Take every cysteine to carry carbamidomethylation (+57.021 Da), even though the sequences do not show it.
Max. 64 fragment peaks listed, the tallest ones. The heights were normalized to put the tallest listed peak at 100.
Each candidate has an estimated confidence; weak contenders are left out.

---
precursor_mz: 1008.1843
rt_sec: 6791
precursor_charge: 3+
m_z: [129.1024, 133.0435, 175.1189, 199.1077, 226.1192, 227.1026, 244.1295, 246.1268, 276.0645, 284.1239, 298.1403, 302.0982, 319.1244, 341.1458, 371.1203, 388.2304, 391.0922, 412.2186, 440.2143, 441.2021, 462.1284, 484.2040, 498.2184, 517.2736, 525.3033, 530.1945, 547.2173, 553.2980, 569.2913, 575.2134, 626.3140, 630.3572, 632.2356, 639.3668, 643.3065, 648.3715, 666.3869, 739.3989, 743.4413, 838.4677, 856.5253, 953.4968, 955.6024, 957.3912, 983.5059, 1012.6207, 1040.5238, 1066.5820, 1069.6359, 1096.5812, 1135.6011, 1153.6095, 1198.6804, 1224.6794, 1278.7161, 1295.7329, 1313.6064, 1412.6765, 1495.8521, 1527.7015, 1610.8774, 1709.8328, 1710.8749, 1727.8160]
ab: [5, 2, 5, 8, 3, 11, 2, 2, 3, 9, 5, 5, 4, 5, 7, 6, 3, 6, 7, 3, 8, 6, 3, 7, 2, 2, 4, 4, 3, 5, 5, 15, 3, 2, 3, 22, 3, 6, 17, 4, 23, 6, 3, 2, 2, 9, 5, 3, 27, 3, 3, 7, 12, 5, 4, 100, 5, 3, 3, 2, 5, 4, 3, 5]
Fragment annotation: C(cam) immonium 133.0435, y1+ 175.1189, int(PE-CO) 199.1077, int(PE) 227.1026, int(DK) 244.1295, int(DC) 276.0645, int(GPE) 284.1239, b3+ 302.0982, int(PEGG) 341.1458, y3+ 388.2304, int(DDC) 391.0922, int(PEGGV) 440.2143, b4+ 462.1284, y4+ 517.2736, a5+ 547.2173, int(PEGGVL) 553.2980, int(PEVDK) 569.2913, b5+ 575.2134, y5+ 630.3572, b6+ 632.2356, y12-H2O++ 639.3668, y12++ 648.3715, y6+ 743.4413, y7+ 856.5253, y8+ 955.6024, b9+ 957.3912, y9+ 1012.6207, y10+ 1069.6359, y11+ 1198.6804, y23++ 1224.6794, y12-NH3+ 1278.7161, y12+ 1295.7329, b12+ 1313.6064, b13+ 1412.6765, y14+ 1495.8521, b14+ 1527.7015, y15+ 1610.8774, b16+ 1727.8160
Candidates, best first: {"ADDCIGPEVDKLVDSLPEGGVLLLENVR": "99%"}
Molecular formula: C130H216N34O46S
Calculated mass: 3021.5329 Da
Precursor error: -0.6 ppm
Explained intensity: 78%
Bond coverage: 19 of 27
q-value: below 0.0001
Protein: Phosphoglycerate kinase (A0A3Q7HGJ9)
Residues: 170-197
Neutral mass: 3021.531 Da

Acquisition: This sample is of Solanum lycopersicum origin. The sample: strain: Micro-Tom; material: stamens from 10 mm floral buds. The peptides result from digestion with trypsin. The experiment used Q Exactive as its mass spectrometer.